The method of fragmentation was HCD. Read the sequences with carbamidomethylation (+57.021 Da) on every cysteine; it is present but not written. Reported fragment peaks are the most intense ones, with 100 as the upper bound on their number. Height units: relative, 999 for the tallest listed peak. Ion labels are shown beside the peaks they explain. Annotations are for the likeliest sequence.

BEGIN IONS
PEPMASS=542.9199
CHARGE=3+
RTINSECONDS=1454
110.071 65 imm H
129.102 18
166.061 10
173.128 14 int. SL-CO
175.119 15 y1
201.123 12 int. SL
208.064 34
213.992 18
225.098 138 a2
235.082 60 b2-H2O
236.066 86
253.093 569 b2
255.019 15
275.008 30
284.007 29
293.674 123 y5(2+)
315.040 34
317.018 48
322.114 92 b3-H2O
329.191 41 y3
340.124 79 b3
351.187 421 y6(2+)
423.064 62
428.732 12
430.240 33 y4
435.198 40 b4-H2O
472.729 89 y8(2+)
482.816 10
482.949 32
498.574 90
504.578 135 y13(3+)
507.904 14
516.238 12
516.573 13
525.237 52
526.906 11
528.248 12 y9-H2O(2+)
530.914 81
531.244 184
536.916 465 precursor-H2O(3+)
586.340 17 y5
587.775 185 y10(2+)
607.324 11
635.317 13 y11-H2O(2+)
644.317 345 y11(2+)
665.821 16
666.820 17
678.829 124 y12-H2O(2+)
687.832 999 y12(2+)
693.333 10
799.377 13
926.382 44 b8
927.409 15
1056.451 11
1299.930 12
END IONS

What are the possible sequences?
DHSLTEQDDRTPGR
Confidence: 99%
Other candidates: none